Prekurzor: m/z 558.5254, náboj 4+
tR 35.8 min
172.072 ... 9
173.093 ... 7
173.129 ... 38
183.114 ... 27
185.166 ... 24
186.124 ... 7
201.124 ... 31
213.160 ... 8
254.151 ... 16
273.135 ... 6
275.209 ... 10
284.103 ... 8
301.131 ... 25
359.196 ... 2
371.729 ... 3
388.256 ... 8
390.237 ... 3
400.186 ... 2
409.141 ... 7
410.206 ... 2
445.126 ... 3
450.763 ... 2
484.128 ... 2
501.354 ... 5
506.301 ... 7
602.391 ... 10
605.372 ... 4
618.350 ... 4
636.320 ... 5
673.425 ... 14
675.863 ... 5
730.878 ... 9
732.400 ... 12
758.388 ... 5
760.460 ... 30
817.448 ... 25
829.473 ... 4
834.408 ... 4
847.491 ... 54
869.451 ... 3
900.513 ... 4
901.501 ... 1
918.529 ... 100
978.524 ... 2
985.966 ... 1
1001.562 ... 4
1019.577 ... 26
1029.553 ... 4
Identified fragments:
y2	275.209
y3	390.237
y5	618.350
y6	732.400
y7	869.451
b2	172.072
Interpretation: NGVNVDDHNLNGLHNLDDKK, highly likely, 90%
Formula: C92H147N31O34 | Share of listed intensity explained: 7% | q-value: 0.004 | Protein's organism: Plasmodium falciparum | Neutral mass: 2230.072 Da | Order not shown by the fragments: N1-G2, V3-L13, L16-D17

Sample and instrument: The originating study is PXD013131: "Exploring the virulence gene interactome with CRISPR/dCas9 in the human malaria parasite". The sample originates from Plasmodium falciparum 3D7. Sample details: strain: 3D7. Digestion: trypsin. Instrument: Q Exactive HF-X, HCD.